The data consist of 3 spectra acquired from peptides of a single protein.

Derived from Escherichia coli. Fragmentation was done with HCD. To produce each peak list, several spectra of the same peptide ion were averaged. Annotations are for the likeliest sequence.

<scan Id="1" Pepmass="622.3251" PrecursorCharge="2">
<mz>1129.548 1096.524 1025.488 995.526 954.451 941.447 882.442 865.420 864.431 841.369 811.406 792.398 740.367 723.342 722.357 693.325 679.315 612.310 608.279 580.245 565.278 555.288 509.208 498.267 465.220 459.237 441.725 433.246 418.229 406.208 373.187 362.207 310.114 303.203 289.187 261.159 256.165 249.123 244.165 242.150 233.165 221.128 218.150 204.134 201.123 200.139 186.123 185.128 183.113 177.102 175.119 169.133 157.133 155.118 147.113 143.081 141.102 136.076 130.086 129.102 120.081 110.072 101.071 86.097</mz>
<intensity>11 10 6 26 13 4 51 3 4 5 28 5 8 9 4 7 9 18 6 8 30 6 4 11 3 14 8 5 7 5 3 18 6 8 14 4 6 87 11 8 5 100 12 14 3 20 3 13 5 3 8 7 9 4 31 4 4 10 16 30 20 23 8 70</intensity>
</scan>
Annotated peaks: 147.11 -> y1+; 204.13 -> y2+; 303.20 -> y3+; 418.23 -> y4+; 555.29 -> y5+; 612.31 -> y6+; 740.37 -> y7+; 811.41 -> y8+; 406.21 -> y8++; 882.44 -> y9+; 441.73 -> y9++; 995.53 -> y10+; 498.27 -> y10++; 249.12 -> b2+; 362.21 -> b3+; 433.25 -> b4+; 941.45 -> b9+; 129.10 -> y1-H2O+; 130.09 -> y1-NH3+; 186.12 -> y2-H2O+; 722.36 -> y7-H2O+; 723.34 -> y7-NH3+; 864.43 -> y9-H2O+; 865.42 -> y9-NH3+; 221.13 -> a2+; 143.08 -> AA internal; 157.13 -> IA-CO internal; 185.13 -> IA internal; 233.17 -> FI-CO internal; 256.17 -> IAA internal; 261.16 -> FI internal; 310.11 -> GHD internal; 86.10 -> Imm-L/I; 101.07 -> Imm-Q; 110.07 -> Imm-H; 120.08 -> Imm-F
Interpretation: TFIAAQGHDVGK (99%)

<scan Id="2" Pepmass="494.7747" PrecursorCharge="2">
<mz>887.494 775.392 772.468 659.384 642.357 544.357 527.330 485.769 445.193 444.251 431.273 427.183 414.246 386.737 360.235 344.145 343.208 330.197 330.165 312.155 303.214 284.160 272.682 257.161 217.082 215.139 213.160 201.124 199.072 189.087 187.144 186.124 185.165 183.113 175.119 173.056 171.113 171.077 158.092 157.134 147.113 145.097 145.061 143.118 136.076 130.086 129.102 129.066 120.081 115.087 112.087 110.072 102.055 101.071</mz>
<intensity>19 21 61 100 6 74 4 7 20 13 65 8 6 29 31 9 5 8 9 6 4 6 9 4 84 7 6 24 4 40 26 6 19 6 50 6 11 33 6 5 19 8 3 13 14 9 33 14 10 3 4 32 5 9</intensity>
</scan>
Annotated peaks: 175.12 -> y1+; 303.21 -> y2+; 360.24 -> y3+; 431.27 -> y4+; 544.36 -> y5+; 272.68 -> y5++; 659.38 -> y6+; 330.20 -> y6++; 772.47 -> y7+; 386.74 -> y7++; 887.49 -> y8+; 444.25 -> y8++; 217.08 -> b2+; 330.17 -> b3+; 445.19 -> b4+; 158.09 -> y1-NH3+; 343.21 -> y3-NH3+; 414.25 -> y4-NH3+; 527.33 -> y5-NH3+; 642.36 -> y6-NH3+; 199.07 -> b2-H2O+; 312.16 -> b3-H2O+; 427.18 -> b4-H2O+; 189.09 -> a2+; 485.77 -> p-H2O++; 101.07 -> AG-CO internal; 129.07 -> AG internal; 186.12 -> GK internal; 257.16 -> AGK internal; 344.15 -> DLD internal; 112.09 -> Imm-R-NH3
Interpretation: TDLDLAGKR (99%)

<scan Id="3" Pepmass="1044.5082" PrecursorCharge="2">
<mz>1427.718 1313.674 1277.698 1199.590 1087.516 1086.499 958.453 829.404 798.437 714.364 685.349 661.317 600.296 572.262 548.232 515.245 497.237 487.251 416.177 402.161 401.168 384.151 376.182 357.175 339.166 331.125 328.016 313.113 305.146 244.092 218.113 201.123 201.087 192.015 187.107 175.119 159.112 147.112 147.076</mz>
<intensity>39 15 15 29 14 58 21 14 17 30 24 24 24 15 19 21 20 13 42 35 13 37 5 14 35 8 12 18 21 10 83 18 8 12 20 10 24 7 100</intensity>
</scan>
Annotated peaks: 147.08 -> y1+; 218.11 -> y2+; 305.15 -> y3+; 376.18 -> y4+; 548.23 -> y6+; 661.32 -> y7+; 187.11 -> b2+; 416.18 -> b4+; 515.25 -> b5+; 829.40 -> b8+; 958.45 -> b9+; 1086.50 -> b10+; 1199.59 -> b11+; 600.30 -> b11++; 1427.72 -> b13+; 201.09 -> y2-NH3+; 497.24 -> b5-H2O+; 159.11 -> a2+; 487.25 -> a5+; 244.09 -> GDA internal; 331.13 -> GDAS internal; 357.18 -> IGDA internal; 401.17 -> DIGD internal; 1087.52 -> b10+ iso1
Interpretation: SVNDVKADEQILDIGDASAQ (99%)

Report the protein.
Phosphoglycerate kinase (pgk, P0A799).

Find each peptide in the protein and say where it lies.
TDLDLAGKR (7-15), TFIAAQGHDVGK (220-231), SVNDVKADEQILDIGDASAQ (273-292).

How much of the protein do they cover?
Sequence coverage is 11% (41 of 387 residues).